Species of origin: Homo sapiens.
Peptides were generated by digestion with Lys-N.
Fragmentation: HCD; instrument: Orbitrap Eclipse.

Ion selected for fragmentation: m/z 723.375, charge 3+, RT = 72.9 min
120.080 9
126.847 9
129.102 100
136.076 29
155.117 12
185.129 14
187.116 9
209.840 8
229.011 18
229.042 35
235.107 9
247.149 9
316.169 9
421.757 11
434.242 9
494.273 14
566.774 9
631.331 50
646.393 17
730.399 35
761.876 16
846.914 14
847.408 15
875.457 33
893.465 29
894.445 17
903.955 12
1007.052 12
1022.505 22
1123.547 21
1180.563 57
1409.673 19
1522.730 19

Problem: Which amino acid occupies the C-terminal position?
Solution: G, glycine.

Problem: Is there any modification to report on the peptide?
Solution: No modifications to list.

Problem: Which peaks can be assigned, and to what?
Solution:
y(10)	1180.563
y(5)	631.331
y(6)	730.399
b(8)	875.457
y(7)	893.465
imm(Y)	136.076
y(8)	1022.505
y(9)	1123.547
y(13)	1522.730
b(6)	646.393
y(16)-H2O++	894.445
y(13)++	761.876
y(15)++ M+1	847.408
AI internal	185.129
y(4)	494.273
y(15)++	846.914
y(5)++	316.169
YA internal	235.107

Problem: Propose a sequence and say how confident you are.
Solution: KYAIAVNDLGTEYVHRYVG
Confidence in the match: 99%
Not ruled out: none